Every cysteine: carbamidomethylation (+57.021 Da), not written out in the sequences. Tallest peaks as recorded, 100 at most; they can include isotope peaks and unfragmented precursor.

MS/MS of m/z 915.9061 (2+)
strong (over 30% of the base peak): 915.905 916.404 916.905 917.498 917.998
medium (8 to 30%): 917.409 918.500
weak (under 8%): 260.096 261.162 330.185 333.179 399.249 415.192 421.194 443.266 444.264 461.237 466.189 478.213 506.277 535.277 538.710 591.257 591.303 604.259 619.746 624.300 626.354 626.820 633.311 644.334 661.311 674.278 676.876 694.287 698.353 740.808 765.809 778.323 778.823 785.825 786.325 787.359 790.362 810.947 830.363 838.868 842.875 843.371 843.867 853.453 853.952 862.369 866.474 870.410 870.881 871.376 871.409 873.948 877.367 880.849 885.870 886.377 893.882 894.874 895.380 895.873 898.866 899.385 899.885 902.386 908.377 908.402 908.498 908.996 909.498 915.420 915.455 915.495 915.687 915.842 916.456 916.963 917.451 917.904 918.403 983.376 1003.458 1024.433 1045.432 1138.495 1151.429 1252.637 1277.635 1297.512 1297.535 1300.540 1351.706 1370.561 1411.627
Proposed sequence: FLCLGSEGGTYYQGEK plus a sodium ion in place of a proton (+21.982 Da), site not determined (90%)
Measured neutral mass: 1829.798 Da
Peak labels: 261.162 [b2+]; 333.179 [y3+]; 421.194 [b3+]; 461.237 [y4+]; 591.303 [b5+]; 624.300 [y5+]; 785.825 [y14++]; 786.325 [y14++ M+1]; 787.359 [y6+]; 870.410 [y7-H2O+]; 886.377 [b8+]; 915.905 [prec++]; 916.404 [prec++ M+1]; 916.905 [prec++ M+2]; 917.409 [prec++ M+3]; 1297.535 [y12+]; 1370.561 [b12+]

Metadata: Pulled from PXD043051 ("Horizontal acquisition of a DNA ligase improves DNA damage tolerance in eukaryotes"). Derived from Adineta vaga. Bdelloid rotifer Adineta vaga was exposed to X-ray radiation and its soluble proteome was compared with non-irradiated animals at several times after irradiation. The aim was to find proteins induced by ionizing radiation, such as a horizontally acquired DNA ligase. Experimental condition: material: whole animal soluble protein extract. Cleavage enzyme: trypsin. Spectra were acquired on timsTOF Pro.